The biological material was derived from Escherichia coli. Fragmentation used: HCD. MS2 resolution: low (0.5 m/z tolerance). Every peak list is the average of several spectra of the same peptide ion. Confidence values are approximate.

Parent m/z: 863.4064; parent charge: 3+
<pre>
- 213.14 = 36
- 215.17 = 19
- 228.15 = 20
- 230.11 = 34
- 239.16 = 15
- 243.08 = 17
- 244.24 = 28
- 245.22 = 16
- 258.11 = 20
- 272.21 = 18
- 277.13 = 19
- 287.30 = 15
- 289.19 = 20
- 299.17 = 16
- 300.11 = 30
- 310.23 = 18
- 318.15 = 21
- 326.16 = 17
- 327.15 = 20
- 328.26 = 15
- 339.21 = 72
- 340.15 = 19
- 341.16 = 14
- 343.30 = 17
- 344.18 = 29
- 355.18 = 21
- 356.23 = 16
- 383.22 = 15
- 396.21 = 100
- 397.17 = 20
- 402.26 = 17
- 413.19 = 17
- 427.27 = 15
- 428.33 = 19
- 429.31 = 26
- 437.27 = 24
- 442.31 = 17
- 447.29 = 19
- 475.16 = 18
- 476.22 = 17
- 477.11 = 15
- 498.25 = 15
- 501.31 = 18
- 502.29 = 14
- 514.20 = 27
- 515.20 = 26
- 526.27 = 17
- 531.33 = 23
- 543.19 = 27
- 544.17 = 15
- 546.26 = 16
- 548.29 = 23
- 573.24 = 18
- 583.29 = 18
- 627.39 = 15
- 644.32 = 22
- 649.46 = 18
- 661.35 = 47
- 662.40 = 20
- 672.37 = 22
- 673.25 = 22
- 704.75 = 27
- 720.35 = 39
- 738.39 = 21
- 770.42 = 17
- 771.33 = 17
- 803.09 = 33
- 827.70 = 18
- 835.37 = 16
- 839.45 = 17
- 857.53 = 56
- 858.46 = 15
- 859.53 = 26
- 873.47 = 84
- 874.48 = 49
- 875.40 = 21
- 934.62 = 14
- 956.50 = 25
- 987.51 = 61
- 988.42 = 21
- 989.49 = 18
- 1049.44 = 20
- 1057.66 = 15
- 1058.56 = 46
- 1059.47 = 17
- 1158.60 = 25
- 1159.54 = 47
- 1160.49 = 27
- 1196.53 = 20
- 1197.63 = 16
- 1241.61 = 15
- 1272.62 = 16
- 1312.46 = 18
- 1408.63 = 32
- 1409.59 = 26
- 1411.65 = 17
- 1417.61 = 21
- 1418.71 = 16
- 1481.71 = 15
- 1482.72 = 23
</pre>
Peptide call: Q(pyro)VQGFEIN(deam)GNTGSLTANPDC(cam)VINR (0.75); Q(pyro)VQGFEINGN(deam)TGSLTANPDC(cam)VINR (0.20)
Assignments under the best match: 289.19 -> y2+; 339.21 -> b3+; 396.21 -> b4+; 397.17 -> b4+ isotope; 402.26 -> y3+; 437.27 -> y7++; 501.31 -> y4+; 526.27 -> b5-NH3+; 543.19 -> b5+; 644.32 -> y5-NH3+ or a6+; 661.35 -> y5+; 662.40 -> y5+ isotope; 672.37 -> b6+; 857.53 -> precursor-H2O+++; 873.47 -> y7+; 874.48 -> y7+ isotope; 987.51 -> y8+; 988.42 -> y8+ isotope; 1058.56 -> y9+; 1059.47 -> y9+ isotope; 1159.54 -> y10+; 1160.49 -> y10+ isotope; 1272.62 -> y11+; 1411.65 -> b14-H2O+